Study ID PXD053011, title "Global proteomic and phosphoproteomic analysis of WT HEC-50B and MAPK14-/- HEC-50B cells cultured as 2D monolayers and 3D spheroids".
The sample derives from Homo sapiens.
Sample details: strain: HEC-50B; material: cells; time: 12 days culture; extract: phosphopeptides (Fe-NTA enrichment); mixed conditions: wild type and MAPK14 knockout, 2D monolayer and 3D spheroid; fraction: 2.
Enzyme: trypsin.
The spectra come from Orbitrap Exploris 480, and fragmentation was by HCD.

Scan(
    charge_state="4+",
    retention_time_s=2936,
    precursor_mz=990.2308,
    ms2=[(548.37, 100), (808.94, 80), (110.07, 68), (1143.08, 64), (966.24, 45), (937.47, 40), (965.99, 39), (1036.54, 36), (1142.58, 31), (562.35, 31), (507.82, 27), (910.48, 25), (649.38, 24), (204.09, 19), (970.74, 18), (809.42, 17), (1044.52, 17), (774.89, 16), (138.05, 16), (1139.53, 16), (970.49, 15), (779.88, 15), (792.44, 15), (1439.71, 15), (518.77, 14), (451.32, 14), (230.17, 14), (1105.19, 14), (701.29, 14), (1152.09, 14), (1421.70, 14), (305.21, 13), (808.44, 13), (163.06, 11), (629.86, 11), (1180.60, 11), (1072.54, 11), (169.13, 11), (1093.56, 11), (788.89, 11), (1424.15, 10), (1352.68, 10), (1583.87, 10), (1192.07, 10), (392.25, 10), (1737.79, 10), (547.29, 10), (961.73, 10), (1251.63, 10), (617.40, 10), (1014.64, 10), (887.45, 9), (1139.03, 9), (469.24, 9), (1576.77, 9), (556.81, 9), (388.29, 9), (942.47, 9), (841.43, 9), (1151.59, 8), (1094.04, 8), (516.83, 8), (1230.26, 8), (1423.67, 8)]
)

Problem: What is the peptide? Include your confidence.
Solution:
* [TMTpro]-SGLSC[Carbamidomethyl]QVGSATSHPVSC[Carbamidomethyl]QEPIDEDQRIS[Phospho]PK[TMTpro] (confidence 0.99)

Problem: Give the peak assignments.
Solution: {"H immonium": 110.07, "whole tag": 305.21, "b1+": 392.25, "y1+": 451.32, "y6-H3PO4++": 507.82, "y2+": 548.37, "y6++": 556.81, "b3+": 562.35, "y3-H3PO4+": 617.40, "y8-H3PO4++": 629.86, "b4+": 649.38, "int(PVSC[Carbamidomethyl]QE)": 701.29, "b13-H2O++": 779.88, "b13++": 788.89, "y11-H3PO4++": 792.44, "b5+": 809.42, "y11++": 841.43, "b6+": 937.47, "y6-H3PO4+": 1014.64, "b7+": 1036.54, "y15-H3PO4++": 1044.52, "b8+": 1093.56, "b19++": 1139.03, "b19++ iso1": 1139.53, "y17-H3PO4++": 1142.58, "y17-H3PO4++ iso1": 1143.08, "b9+": 1180.60, "b10+": 1251.63, "b11+": 1352.68, "b12-H2O+": 1421.70, "b12+": 1439.71, "b13+": 1576.77, "y11-H3PO4+": 1583.87}

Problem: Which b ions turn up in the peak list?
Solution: b1, b3, b4, b5, b6, b7, b8, b9, b10, b11, b12, b13 and b19.

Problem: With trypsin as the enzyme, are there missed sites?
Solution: Yes, 1; the enzyme did not cut after R26.

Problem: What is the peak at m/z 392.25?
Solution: The ion b1+ gives the peak at m/z 392.25; it corresponds to the first residue (S), charge 1+.